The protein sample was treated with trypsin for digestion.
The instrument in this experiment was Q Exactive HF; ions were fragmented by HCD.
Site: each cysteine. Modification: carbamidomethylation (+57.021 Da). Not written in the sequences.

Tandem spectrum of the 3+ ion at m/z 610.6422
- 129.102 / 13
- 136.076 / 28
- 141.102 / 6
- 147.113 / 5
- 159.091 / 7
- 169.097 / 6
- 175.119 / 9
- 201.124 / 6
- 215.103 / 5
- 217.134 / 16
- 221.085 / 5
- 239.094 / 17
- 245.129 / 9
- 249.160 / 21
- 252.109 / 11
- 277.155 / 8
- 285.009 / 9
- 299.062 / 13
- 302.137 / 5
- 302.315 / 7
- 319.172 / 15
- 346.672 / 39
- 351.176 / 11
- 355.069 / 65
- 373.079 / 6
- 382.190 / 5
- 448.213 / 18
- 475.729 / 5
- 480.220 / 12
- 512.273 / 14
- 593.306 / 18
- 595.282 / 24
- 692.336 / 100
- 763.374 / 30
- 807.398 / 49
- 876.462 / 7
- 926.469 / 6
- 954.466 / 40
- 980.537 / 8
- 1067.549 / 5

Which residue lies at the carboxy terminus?
Arginine (R)

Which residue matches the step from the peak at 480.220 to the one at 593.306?
Measured gap 113.086 versus residue mass 113.084: a match to leucine or isoleucine (L/I).

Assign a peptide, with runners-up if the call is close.
NHVEIVDFLAPFESGR, very high

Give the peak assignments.
141.102 (int AP-28), 169.097 (int AP), 175.119 (y1), 215.103 (int VD), 217.134 (int PF-28), 245.129 (int PF), 252.109 (b2), 319.172 (y3), 346.672 (y6^2), 351.176 (b3), 382.190 (y7^2), 448.213 (y4), 480.220 (b4), 593.306 (b5), 595.282 (y5), 692.336 (y6), 763.374 (y7), 807.398 (b7), 876.462 (y8), 926.469 (a8), 954.466 (b8), 1067.549 (b9)

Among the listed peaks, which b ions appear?
b2, b3, b4, b5, b7, b8 and b9.